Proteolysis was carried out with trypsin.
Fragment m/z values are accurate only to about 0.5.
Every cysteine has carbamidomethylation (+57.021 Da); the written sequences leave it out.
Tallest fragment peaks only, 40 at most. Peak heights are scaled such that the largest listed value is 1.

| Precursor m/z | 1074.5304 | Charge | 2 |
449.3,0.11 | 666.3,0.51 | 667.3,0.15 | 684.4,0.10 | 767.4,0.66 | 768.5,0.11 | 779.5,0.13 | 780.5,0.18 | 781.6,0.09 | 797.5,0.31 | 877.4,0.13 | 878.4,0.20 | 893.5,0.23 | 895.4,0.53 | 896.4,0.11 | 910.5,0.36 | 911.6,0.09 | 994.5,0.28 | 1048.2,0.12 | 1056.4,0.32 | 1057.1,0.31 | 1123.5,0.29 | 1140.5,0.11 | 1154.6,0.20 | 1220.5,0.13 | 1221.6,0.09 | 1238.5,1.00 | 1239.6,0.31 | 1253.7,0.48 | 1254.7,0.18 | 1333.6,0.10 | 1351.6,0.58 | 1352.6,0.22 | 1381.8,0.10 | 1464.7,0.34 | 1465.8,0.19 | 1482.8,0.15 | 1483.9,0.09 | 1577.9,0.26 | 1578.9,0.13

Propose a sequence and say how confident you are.
1. ENEVVLLIDEVQTGCGSTGK 99%

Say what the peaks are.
{"449.3": "y5", "666.3": "y7", "684.4": "b6", "767.4": "y8", "768.5": "y8 iso1", "779.5": "b7-H2O", "780.5": "b7-NH3", "781.6": "b7-NH3 iso1", "797.5": "b7", "877.4": "y9-H2O", "878.4": "y9-NH3", "893.5": "b8-NH3", "895.4": "y9", "896.4": "y9 iso1", "910.5": "b8", "911.6": "b8 iso1", "994.5": "y10", "1123.5": "y11", "1154.6": "b10", "1220.5": "y12-H2O", "1221.6": "y12-H2O iso1", "1238.5": "y12", "1239.6": "y12 iso1", "1253.7": "b11", "1254.7": "b11 iso1", "1333.6": "y13-H2O", "1351.6": "y13", "1352.6": "y13 iso1", "1381.8": "b12", "1464.7": "y14", "1482.8": "b13", "1483.9": "b13 iso1", "1577.9": "y15", "1578.9": "y15 iso1"}

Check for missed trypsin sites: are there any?
No missed cleavages.